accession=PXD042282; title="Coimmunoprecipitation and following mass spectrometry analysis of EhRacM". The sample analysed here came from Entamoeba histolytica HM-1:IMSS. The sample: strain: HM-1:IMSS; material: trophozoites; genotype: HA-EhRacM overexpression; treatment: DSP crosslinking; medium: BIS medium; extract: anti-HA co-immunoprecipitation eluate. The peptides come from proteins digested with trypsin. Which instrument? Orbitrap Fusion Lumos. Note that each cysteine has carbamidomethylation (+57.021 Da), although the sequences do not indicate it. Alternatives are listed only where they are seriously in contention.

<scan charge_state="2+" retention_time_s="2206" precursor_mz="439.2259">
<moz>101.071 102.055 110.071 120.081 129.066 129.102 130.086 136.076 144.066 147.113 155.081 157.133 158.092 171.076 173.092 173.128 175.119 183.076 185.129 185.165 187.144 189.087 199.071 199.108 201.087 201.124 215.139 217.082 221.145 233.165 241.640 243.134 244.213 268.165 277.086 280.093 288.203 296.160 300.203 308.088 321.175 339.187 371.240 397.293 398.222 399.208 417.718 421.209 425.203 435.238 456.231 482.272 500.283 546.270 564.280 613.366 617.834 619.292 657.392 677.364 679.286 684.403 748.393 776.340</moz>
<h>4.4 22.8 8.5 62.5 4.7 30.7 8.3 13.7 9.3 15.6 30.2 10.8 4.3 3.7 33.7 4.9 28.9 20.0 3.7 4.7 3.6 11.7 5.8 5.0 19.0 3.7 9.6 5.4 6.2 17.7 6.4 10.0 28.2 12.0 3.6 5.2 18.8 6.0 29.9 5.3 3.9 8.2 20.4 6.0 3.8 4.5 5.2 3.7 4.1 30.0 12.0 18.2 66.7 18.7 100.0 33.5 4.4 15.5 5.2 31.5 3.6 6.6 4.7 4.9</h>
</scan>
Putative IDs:
* EAIEM[Oxidation]LR, probability 99%
PTMs: oxidation on M5
Molecular formula: C36H64N10O13S
Theoretical neutral mass: 876.4375 Da
Precursor mass error: -0.3 ppm
Explained intensity: 50%
From protein: aspartate--tRNA ligase (EHI_175050, C4LZN0)
Species: Entamoeba histolytica
Observed mass: 876.437 Da
Order not fixed by the main ion series: E1-A2
Assigned peaks:
  102.055 a1
  158.092 y1-NH3
  173.092 a2
  175.119 y1
  183.076 b2-H2O
  201.087 b2
  288.203 y2
  296.160 b3-H2O
  339.187 y5++
  371.240 y3-CH4SO
  425.203 b4-H2O
  435.238 y3
  500.283 y4-CH4SO
  546.270 y4-H2O
  564.280 y4
  613.366 y5-CH4SO
  677.364 y5
  684.403 y6-CH4SO